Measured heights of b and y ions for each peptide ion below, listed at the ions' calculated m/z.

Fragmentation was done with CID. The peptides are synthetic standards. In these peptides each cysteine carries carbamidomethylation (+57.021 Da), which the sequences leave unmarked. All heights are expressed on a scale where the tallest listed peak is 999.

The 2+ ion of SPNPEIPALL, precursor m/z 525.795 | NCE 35
[185.092, 214] <b2>;
[245.186, 71] <y2>;
[299.135, 67] <b3>;
[316.223, 22] <y3>;
[396.188, 60] <b4>;
[413.276, 309] <y4>;
[638.314, 4] <b6>;
[655.403, 2] <y6>;
[735.367, 61] <b7>;
[752.455, 280] <y7>;
[806.404, 146] <b8>;
[866.498, 859] <y8>;
[919.488, 999] <b9>;
[963.551, 1] <y9>

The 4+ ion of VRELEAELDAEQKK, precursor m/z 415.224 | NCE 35
[138.108, 1] <y2(2+)>;
[147.113, 4] <y1>;
[193.113, 6] <b3(2+)>;
[202.137, 13] <y3(2+)>;
[240.129, 4] <y6(3+)>;
[249.655, 50] <b4(2+)>;
[256.177, 39] <b2>;
[266.658, 8] <y4(2+)>;
[275.208, 5] <y2>;
[277.824, 15] <y7(3+)>;
[302.177, 160] <y5(2+)>;
[314.177, 374] <b5(2+)>;
[320.838, 10] <y8(3+)>;
[344.517, 314] <y9(3+)>;
[349.695, 119] <b6(2+)>;
[359.690, 107] <y6(2+)>;
[385.219, 101] <b3>;
[387.531, 15] <y10(3+)>;
[403.266, 15] <y3>;
[416.232, 1] <y7(2+)>;
[425.226, 9] <y11(3+)>;
[468.240, 5] <y12(3+)>;
[470.759, 21] <b8(2+)>;
[480.753, 322] <y8(2+)>;
[498.303, 255] <b4>;
[504.595, 2] <b13(3+)>;
[516.272, 999] <y9(2+)>;
[520.274, 51] <y13(3+)>;
[528.272, 63] <b9(2+)>;
[532.309, 9] <y4>;
[563.791, 4] <b10(2+)>;
[580.793, 263] <y10(2+)>;
[603.346, 45] <y5>;
[627.346, 163] <b5>;
[628.312, 53] <b11(2+)>;
[637.335, 4] <y11(2+)>;
[692.341, 1] <b12(2+)>;
[698.383, 35] <b6>;
[701.857, 4] <y12(2+)>;
[718.373, 18] <y6>;
[756.389, 1] <b13(2+)>;
[827.426, 11] <b7>;
[831.457, 3] <y7>;
[940.510, 2] <b8>;
[960.500, 1] <y8>;
[1055.537, 1] <b9>;
[1126.574, 1] <b10>

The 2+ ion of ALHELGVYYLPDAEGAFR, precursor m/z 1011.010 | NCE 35
[322.187, 35] <y2>;
[393.224, 3] <y3>;
[450.246, 46] <y4>;
[451.230, 107] <b4>;
[488.248, 3] <y9(2+)>;
[564.314, 150] <b5>;
[579.289, 22] <y5>;
[580.311, 3] <b10(2+)>;
[621.336, 129] <b6>;
[650.326, 162] <y6>;
[651.312, 37] <y11(2+)>;
[686.351, 3] <b12(2+)>;
[720.404, 465] <b7>;
[729.357, 5] <y13(2+)>;
[765.353, 24] <y7>;
[786.391, 4] <b14(2+)>;
[814.901, 4] <b15(2+)>;
[850.420, 8] <y15(2+)>;
[862.405, 999] <y8>;
[883.467, 402] <b8>;
[918.949, 280] <y16(2+)>;
[975.489, 401] <y9>;
[975.491, 401] <y17(2+)>;
[1046.531, 346] <b9>;
[1138.553, 479] <y10>;
[1159.615, 680] <b10>;
[1256.667, 8] <b11>;
[1301.616, 743] <y11>;
[1371.694, 46] <b12>;
[1400.684, 138] <y12>;
[1442.731, 17] <b13>;
[1457.706, 416] <y13>;
[1570.790, 154] <y14>;
[1571.774, 92] <b14>;
[1628.796, 1] <b15>;
[1699.833, 75] <y15>;
[1836.891, 1] <y16>;
[1846.901, 16] <b17>

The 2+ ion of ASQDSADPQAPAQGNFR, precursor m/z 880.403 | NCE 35
[287.135, 4] <b3>;
[322.187, 14] <y2>;
[402.162, 28] <b4>;
[430.722, 1] <y8(2+)>;
[436.230, 18] <y3>;
[489.194, 26] <b5>;
[493.252, 96] <y4>;
[543.278, 29] <y10(2+)>;
[560.231, 40] <b6>;
[600.791, 1] <y11(2+)>;
[621.310, 56] <y5>;
[636.310, 1] <y12(2+)>;
[675.258, 358] <b7>;
[679.826, 4] <y13(2+)>;
[692.347, 17] <y6>;
[772.311, 32] <b8>;
[789.400, 974] <y7>;
[844.885, 8] <y16(2+)>;
[860.437, 252] <y8>;
[900.369, 112] <b9>;
[971.406, 585] <b10>;
[988.496, 21] <y9>;
[1068.459, 37] <b11>;
[1085.549, 999] <y10>;
[1139.496, 37] <b12>;
[1200.576, 185] <y11>;
[1267.555, 69] <b13>;
[1271.613, 44] <y12>;
[1324.576, 9] <b14>;
[1358.645, 37] <y13>;
[1438.619, 15] <b15>;
[1473.672, 17] <y14>;
[1585.688, 19] <b16>;
[1601.730, 1] <y15>

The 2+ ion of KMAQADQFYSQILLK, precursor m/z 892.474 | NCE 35
[260.143, 112] <b2>;
[260.197, 112] <y2>;
[331.180, 144] <b3>;
[373.281, 296] <y3>;
[387.184, 59] <b7(2+)>;
[459.238, 174] <b4>;
[486.365, 259] <y4>;
[506.297, 51] <y8(2+)>;
[530.276, 151] <b5>;
[542.250, 97] <b9(2+)>;
[570.327, 61] <y9(2+)>;
[585.766, 110] <b10(2+)>;
[614.424, 149] <y5>;
[645.302, 999] <b6>;
[649.795, 88] <b11(2+)>;
[663.359, 75] <y11(2+)>;
[701.456, 551] <y6>;
[762.879, 196] <b13(2+)>;
[762.906, 196] <y13(2+)>;
[773.361, 273] <b7>;
[864.519, 703] <y7>;
[920.429, 346] <b8>;
[1011.587, 436] <y8>;
[1083.493, 236] <b9>;
[1139.646, 658] <y9>;
[1170.525, 150] <b10>;
[1254.673, 521] <y10>;
[1298.583, 179] <b11>;
[1325.710, 351] <y11>;
[1411.667, 226] <b12>;
[1453.769, 80] <y12>;
[1524.752, 339] <b13>;
[1524.806, 339] <y13>;
[1637.836, 56] <b14>;
[1655.846, 26] <y14>

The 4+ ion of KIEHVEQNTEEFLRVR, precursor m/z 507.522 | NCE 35
[170.101, 3] <b4(3+)>;
[175.119, 27] <y1>;
[181.796, 1] <y4(3+)>;
[203.124, 4] <b5(3+)>;
[230.818, 4] <y5(3+)>;
[242.186, 14] <b2>;
[246.138, 45] <b6(3+)>;
[254.648, 27] <b4(2+)>;
[272.190, 12] <y4(2+)>;
[274.187, 16] <y2>;
[288.824, 1] <b7(3+)>;
[304.182, 67] <b5(2+)>;
[345.724, 301] <y5(2+)>;
[350.529, 14] <y8(3+)>;
[360.521, 316] <b9(3+)>;
[368.703, 187] <b6(2+)>;
[371.229, 19] <b3>;
[388.544, 23] <y9(3+)>;
[403.535, 8] <b10(3+)>;
[410.245, 284] <y6(2+)>;
[430.288, 34] <y3>;
[431.230, 45] <y10(3+)>;
[432.732, 82] <b7(2+)>;
[446.549, 17] <b11(3+)>;
[474.767, 185] <y7(2+)>;
[489.754, 151] <b8(2+)>;
[495.572, 99] <b12(3+)>;
[507.267, 1] <y12(3+)>;
[508.288, 7] <b4>;
[525.291, 179] <y8(2+)>;
[533.267, 11] <b13(3+)>;
[552.953, 306] <y13(3+)>;
[582.312, 465] <y9(2+)>;
[585.300, 18] <b14(3+)>;
[595.967, 183] <y14(3+)>;
[604.799, 32] <b10(2+)>;
[607.356, 68] <b5>;
[618.323, 22] <b15(3+)>;
[633.662, 884] <y15(3+)>;
[646.341, 999] <y10(2+)>;
[669.320, 47] <b11(2+)>;
[690.441, 24] <y5>;
[710.863, 773] <y11(2+)>;
[736.399, 46] <b6>;
[760.397, 184] <y12(2+)>;
[799.396, 4] <b13(2+)>;
[819.484, 7] <y6>;
[828.926, 31] <y13(2+)>;
[864.457, 10] <b7>;
[877.447, 3] <b14(2+)>;
[949.990, 1] <y15(2+)>;
[978.500, 1] <b8>

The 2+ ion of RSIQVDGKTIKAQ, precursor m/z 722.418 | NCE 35
[218.114, 8] <y2>;
[244.140, 10] <b2>;
[346.208, 113] <y3>;
[350.193, 1] <b6(2+)>;
[357.224, 11] <b3>;
[373.232, 2] <y7(2+)>;
[378.704, 1] <b7(2+)>;
[430.745, 1] <y8(2+)>;
[442.751, 14] <b8(2+)>;
[459.293, 40] <y4>;
[485.283, 57] <b4>;
[493.275, 63] <b9(2+)>;
[544.309, 3] <y10(2+)>;
[549.817, 94] <b10(2+)>;
[560.340, 53] <y5>;
[584.352, 130] <b5>;
[613.864, 760] <b11(2+)>;
[644.367, 8] <y12(2+)>;
[649.383, 999] <b12(2+)>;
[688.435, 13] <y6>;
[699.378, 615] <b6>;
[745.457, 258] <y7>;
[756.400, 42] <b7>;
[860.484, 29] <y8>;
[884.495, 213] <b8>;
[959.552, 15] <y9>;
[985.543, 53] <b9>;
[1087.611, 4] <y10>;
[1098.627, 217] <b10>;
[1200.695, 12] <y11>;
[1226.722, 21] <b11>;
[1287.727, 7] <y12>;
[1297.759, 19] <b12>

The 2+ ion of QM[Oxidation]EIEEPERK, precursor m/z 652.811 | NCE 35
[276.101, 55] <b2>;
[303.214, 390] <y2>;
[394.201, 6] <y6(2+)>;
[405.144, 37] <b3>;
[432.257, 18] <y3>;
[450.743, 66] <y7(2+)>;
[515.264, 45] <y8(2+)>;
[518.228, 54] <b4>;
[529.309, 999] <y4>;
[579.758, 716] <b9(2+)>;
[588.782, 148] <y9(2+)>;
[647.271, 13] <b5>;
[658.352, 331] <y5>;
[776.313, 156] <b6>;
[787.394, 466] <y6>;
[873.366, 4] <b7>;
[900.479, 168] <y7>;
[1002.408, 131] <b8>;
[1029.521, 198] <y8>;
[1158.510, 35] <b9>;
[1176.557, 29] <y9>

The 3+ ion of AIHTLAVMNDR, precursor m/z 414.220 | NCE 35
[175.119, 38] <y1>;
[185.128, 33] <b2>;
[202.598, 29] <y3(2+)>;
[212.121, 11] <b4(2+)>;
[268.118, 479] <y4(2+)>;
[290.146, 130] <y2>;
[304.182, 95] <b6(2+)>;
[317.652, 490] <y5(2+)>;
[322.187, 27] <b3>;
[353.716, 653] <b7(2+)>;
[404.189, 849] <y3>;
[409.713, 3] <y7(2+)>;
[419.236, 22] <b8(2+)>;
[423.235, 15] <b4>;
[460.237, 7] <y8(2+)>;
[476.258, 34] <b9(2+)>;
[528.766, 38] <y9(2+)>;
[535.229, 999] <y4>;
[536.319, 284] <b5>;
[585.308, 19] <y10(2+)>;
[607.356, 515] <b6>;
[634.298, 97] <y5>;
[705.335, 14] <y6>;
[706.425, 392] <b7>;
[837.465, 9] <b8>

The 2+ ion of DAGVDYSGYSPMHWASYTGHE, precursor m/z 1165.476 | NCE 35
[342.141, 74] <y3>;
[343.161, 58] <b4>;
[443.188, 259] <y4>;
[458.188, 84] <b5>;
[606.252, 249] <y5>;
[621.251, 98] <b6>;
[658.280, 74] <y11(2+)>;
[693.284, 602] <y6>;
[701.796, 34] <y12(2+)>;
[708.284, 100] <b7>;
[764.321, 504] <y7>;
[765.305, 383] <b8>;
[783.328, 54] <y13(2+)>;
[783.820, 54] <b14(2+)>;
[819.338, 29] <b15(2+)>;
[862.854, 34] <b16(2+)>;
[928.368, 624] <b9>;
[944.386, 54] <b17(2+)>;
[950.400, 734] <y8>;
[994.910, 999] <b18(2+)>;
[1015.400, 229] <b10>;
[1023.420, 80] <b19(2+)>;
[1043.934, 69] <y18(2+)>;
[1087.459, 518] <y9>;
[1107.963, 120] <y20(2+)>;
[1112.453, 54] <b11>